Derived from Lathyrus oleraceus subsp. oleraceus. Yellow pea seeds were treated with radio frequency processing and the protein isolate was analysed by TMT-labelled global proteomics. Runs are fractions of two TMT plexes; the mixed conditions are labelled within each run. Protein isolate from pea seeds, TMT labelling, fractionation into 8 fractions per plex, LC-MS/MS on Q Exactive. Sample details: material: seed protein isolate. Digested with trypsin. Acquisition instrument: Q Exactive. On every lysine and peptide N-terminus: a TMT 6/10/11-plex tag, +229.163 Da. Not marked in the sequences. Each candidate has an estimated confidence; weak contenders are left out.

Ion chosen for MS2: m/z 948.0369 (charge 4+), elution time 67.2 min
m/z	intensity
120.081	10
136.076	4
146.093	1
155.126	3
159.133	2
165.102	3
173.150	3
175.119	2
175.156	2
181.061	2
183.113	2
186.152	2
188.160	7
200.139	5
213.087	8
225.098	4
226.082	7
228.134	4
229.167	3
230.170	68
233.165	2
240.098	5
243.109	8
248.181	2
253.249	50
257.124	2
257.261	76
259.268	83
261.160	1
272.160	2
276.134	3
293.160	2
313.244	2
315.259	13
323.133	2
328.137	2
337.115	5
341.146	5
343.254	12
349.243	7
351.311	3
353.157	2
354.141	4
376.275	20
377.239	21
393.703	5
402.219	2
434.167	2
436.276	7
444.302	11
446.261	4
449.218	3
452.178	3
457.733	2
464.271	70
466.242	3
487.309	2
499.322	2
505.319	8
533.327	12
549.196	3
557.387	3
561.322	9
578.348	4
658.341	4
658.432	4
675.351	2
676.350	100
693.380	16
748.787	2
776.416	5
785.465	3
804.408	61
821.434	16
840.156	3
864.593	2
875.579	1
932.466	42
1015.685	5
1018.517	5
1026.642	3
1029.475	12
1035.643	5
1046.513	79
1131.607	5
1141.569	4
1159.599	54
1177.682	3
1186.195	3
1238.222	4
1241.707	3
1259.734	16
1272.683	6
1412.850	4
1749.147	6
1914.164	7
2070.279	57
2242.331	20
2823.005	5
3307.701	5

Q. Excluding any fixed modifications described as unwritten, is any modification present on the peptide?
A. The answer is no.

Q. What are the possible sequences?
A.
1. FSPDQQNLIFQGDGYTTKEKLTLTK | high, 99%

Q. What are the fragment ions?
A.
m/z 676.350: b4
m/z 1046.513: b7
m/z 464.271: b2
m/z 230.170: intact tag
m/z 804.408: b5
m/z 2070.279: y12
m/z 1159.599: b8
m/z 932.466: b6
m/z 377.239: b1
m/z 2242.331: y14
m/z 376.275: y1
m/z 533.327: a3
m/z 1029.475: b7-NH3
m/z 120.081: imm F
m/z 561.322: b3
m/z 243.109: internal QN
m/z 213.087: internal PD
m/z 349.243: a1
m/z 436.276: a2
m/z 1272.683: b9
m/z 1749.147: y9
m/z 1131.607: a8
m/z 1035.643: y12++
m/z 1018.517: a7
m/z 200.139: internal NL-CO
m/z 776.416: a5
m/z 341.146: internal PDQ
m/z 136.076: imm Y
m/z 658.341: b4-H2O
m/z 446.261: b2-H2O
m/z 228.134: internal NL
m/z 276.134: internal FQ
m/z 1026.642: y12-H2O++
m/z 487.309: internal KE
m/z 257.124: internal QQ
m/z 233.165: internal IF-CO
m/z 261.160: internal IF

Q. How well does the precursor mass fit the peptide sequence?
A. The error is +0.4 ppm relative to the theoretical m/z of 948.0366.

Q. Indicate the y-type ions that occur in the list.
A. y1, y9, y12 and y14.

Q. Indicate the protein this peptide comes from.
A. Lectin (LECA, P02867, Pisum sativum), residues 41 to 65; it is shared, with other genes numbering 1.

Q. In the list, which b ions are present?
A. b1, b2, b3, b4, b5, b6, b7, b8 and b9.